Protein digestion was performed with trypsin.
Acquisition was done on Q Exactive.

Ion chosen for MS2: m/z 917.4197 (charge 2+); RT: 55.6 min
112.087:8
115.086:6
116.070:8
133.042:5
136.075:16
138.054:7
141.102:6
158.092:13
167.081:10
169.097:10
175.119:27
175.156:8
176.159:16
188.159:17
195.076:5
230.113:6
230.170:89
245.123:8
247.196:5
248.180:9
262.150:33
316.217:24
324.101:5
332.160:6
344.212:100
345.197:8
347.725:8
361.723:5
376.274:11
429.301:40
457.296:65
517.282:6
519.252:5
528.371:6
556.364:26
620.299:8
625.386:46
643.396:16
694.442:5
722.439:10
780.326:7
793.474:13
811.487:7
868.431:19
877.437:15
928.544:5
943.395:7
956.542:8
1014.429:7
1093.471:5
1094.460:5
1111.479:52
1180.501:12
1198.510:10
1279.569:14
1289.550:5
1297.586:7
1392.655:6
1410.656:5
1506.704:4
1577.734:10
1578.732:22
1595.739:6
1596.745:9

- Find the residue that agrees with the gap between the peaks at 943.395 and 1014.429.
  The gap amounts to 71.034; the matching residue is alanine (A) at residue mass 71.037.

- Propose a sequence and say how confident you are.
  (tmt)-NLVS(ph)PAYC(cam)TQESR - firm

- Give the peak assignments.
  {"y1 +R": 175.119, "y2 +S": 262.150, "y4 +QE": 519.252, "y5 +T": 620.299, "y6 +C(cam)": 780.326, "y7 +Y": 943.395, "y8 +A": 1014.429, "y9 +P": 1111.479, "b1 +(tmt)-N": 344.212, "b2 +L": 457.296, "b3 +V": 556.364, "y1-NH3": 158.092, "y2-NH3": 245.123, "y9-H2O": 1093.471, "y9-NH3": 1094.460, "y10-H3PO4": 1180.501, "y11-H3PO4": 1279.569, "y12-H3PO4": 1392.655, "b4-H3PO4": 625.386, "b5-H3PO4": 722.439, "b6-H3PO4": 793.474, "b7-H3PO4": 956.542, "b9-H2O": 1297.586, "a1": 316.217, "a2": 429.301, "a3": 528.371, "precursor-H3PO4++": 868.431, "int PA-CO": 141.102, "int PA": 169.097, "int TQ": 230.113, "int YC(cam)": 324.101, "int PAY": 332.160, "imm. R-NH3": 112.087, "imm. C(cam)": 133.042, "imm. Y": 136.075, "whole tag": 230.170}

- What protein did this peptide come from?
  Gamma-taxilin (TXLNG, Q9NUQ3), residues 94 to 106.

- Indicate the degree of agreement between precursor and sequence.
  Calculated m/z: 917.4238; error: -4.5 ppm.

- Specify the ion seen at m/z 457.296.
  The peak at m/z 457.296 is assigned to b2, which represents the first 2 residues (NL), charge 1+.

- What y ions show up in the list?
  y1, y2, y4, y5, y6, y7, y8 and y9.